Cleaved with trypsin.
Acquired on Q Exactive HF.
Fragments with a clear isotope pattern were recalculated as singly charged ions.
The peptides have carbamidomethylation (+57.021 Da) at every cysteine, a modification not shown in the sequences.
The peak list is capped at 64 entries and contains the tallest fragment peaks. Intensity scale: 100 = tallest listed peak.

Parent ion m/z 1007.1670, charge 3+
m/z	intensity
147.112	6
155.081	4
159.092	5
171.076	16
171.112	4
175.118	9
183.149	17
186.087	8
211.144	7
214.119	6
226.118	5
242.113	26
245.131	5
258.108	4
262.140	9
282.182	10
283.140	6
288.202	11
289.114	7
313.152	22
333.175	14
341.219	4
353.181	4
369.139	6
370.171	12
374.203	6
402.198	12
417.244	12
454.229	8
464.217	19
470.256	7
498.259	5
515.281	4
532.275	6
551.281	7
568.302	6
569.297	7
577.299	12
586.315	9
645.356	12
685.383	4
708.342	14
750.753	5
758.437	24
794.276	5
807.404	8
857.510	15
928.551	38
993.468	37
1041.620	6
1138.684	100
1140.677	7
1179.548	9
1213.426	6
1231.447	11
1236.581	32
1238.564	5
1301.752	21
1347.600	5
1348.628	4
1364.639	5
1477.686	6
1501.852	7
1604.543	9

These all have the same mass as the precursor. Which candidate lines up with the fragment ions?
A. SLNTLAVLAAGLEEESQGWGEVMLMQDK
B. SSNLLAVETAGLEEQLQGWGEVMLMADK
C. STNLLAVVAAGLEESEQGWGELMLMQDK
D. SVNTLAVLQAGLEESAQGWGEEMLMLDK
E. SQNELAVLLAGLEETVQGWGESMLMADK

Choice B (SSNLLAVETAGLEEQLQGWGEVMLMADK). Matched ions (b and y): 4 for A, 16 for B, 2 for C, 6 for D and 6 for E.

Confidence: 99%
Fragment assignments:
m/z 993.468: y9
m/z 1236.581: y11
m/z 464.217: y4
m/z 333.175: y3
m/z 708.342: y6
m/z 577.299: y5
m/z 402.198: b4
m/z 586.315: b6
m/z 1179.548: y10
m/z 262.140: y2
m/z 807.404: y7
m/z 569.297: b6-NH3
m/z 289.114: b3
m/z 147.112: y1
m/z 374.203: a4
m/z 568.302: b6-H2O
m/z 159.092: immonium W
m/z 1347.600: y12-NH3
m/z 1364.639: y12
m/z 498.259: b5-NH3
m/z 515.281: b5
m/z 685.383: b7
m/z 341.219: internal NLL